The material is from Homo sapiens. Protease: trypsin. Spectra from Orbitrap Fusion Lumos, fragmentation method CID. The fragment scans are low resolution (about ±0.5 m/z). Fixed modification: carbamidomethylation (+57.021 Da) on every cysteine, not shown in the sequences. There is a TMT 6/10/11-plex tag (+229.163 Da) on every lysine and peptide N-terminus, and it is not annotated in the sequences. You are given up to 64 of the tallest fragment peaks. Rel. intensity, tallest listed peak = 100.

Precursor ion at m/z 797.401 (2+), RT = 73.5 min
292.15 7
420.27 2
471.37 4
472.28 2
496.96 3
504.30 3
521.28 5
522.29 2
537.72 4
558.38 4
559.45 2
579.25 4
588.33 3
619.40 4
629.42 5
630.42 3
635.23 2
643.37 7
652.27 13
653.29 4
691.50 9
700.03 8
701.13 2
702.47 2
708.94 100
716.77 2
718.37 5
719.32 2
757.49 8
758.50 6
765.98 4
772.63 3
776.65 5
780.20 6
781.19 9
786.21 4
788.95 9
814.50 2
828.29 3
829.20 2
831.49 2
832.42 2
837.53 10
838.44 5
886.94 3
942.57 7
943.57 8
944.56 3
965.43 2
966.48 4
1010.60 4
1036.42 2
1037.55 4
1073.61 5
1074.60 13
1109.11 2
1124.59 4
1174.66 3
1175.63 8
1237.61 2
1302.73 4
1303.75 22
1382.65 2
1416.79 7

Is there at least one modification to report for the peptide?
None.

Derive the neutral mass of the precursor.
M = (m/z − 1.00728) × 2 = 1592.787 Da.

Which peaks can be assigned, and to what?
652.27	y5
837.53	y7
757.49	b5
292.15	y2
942.57	b7
838.44	y7 iso1
1073.61	b8
629.42	b4
521.28	y4
1302.73	b10
471.37	b2
653.29	y5 iso1
558.38	b3
1174.66	b9
504.30	y4-NH3
814.50	b6
420.27	y3
965.43	y8
522.29	y4 iso1

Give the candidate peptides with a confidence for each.
QLSAQGQMTQLC
Certainty: near certain, 99%
Runners-up: nothing close

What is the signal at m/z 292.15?
Ion: y2. m/z: 292.15. Corresponds to the last 2 residues (LC), charge 1+.

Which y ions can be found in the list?
y2, y3, y4, y5, y7 and y8.

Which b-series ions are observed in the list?
b2, b3, b4, b5, b6, b7, b8, b9 and b10.

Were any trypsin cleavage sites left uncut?
The peptide contains none.